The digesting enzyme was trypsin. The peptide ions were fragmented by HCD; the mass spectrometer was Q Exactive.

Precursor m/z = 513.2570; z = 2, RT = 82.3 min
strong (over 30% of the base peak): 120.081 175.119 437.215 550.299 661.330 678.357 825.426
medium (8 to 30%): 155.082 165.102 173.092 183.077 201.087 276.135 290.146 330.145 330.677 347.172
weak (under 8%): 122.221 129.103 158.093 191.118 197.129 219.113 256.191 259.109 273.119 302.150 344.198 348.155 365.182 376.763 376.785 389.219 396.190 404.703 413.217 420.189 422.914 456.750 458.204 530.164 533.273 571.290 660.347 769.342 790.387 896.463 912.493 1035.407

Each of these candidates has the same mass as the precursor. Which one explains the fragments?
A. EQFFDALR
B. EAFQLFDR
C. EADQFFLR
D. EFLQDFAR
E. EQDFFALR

B. Tally of matched b and y ions: 2 for A, 10 for B, 5 for C, 2 for D and 2 for E.

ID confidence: confident
What each peak is: Imm-F at 120.08, y4 at 550.30, y3 at 437.22, y5 at 678.36, y6 at 825.43, y1 at 175.12, y5-NH3 at 661.33, internal FQ at 276.14, a2 at 173.09, b2 at 201.09, y2 at 290.15, b3-H2O at 330.15, y5-H2O++ at 330.68, b2-H2O at 183.08, internal AFQ at 347.17, b4-H2O at 458.20, y6-NH3++ at 404.70, y5-H2O at 660.35, y2-NH3 at 273.12, internal AF-CO at 191.12, y4-NH3 at 533.27, y3-NH3 at 420.19, y7 at 896.46, y6++ at 413.22, b3 at 348.16, internal AF at 219.11, internal FQL at 389.22, b5-H2O at 571.29, y1-NH3 at 158.09